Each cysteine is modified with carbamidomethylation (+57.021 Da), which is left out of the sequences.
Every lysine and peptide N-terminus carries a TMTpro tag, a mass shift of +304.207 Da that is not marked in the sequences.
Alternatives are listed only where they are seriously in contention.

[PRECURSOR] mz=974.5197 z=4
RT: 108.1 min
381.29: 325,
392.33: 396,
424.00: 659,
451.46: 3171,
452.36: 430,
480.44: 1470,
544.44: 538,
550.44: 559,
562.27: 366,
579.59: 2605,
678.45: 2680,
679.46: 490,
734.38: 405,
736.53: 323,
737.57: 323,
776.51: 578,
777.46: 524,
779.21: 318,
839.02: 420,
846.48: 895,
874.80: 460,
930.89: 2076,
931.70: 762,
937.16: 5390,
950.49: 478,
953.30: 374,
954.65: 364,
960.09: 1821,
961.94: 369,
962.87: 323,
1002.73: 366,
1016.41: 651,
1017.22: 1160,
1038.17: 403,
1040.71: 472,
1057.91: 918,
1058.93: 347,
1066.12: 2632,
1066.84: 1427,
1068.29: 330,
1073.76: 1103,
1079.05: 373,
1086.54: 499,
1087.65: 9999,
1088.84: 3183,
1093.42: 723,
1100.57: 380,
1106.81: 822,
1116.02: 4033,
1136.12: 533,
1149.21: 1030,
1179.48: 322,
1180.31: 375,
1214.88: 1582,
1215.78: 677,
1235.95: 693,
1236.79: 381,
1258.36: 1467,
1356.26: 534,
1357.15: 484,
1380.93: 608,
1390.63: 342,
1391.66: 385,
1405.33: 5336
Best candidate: SPPMELQPPVSPQQSECNPVGALQELVVQK
Match confidence: strong, 90%
PTMs: only the fixed ones
Elemental formula: C158[13C]14H282N40[15N]4O53S2
Share of listed intensity explained: 41%
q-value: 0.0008
Observed mass: 3894.050 Da
Stretches of unproven order: P2-E5, P9-V10, P12-Q14, E16-V27
Labelled peaks: 392.33 b1+ | 451.46 y1+ | 452.36 y1+ 13C | 480.44 b6++ | 579.59 y2+ | 678.45 y3+ | 679.46 y3+ 13C | 846.48 b5+ | 954.65 b15++ | 1038.17 y16++ | 1087.65 b7+ | 1088.84 b7+ 13C | 1214.88 y19++ | 1258.36 y20++ | 1356.26 y22++ | 1380.93 b10+

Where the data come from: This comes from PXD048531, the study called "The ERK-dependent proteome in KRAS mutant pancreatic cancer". Derived from Homo sapiens. Sample details: material: cultured cells; health: pancreatic ductal adenocarcinoma (KRAS mutant); extract: total peptides (global proteome); multiplexed conditions: SCH772984 1 uM vs vehicle (DMSO), 1 h and 24 h; fraction: 8. The peptides result from digestion with trypsin. MS/MS on Orbitrap Fusion Lumos, fragmentation by CID. Expect fragment mass errors of up to 0.5 m/z.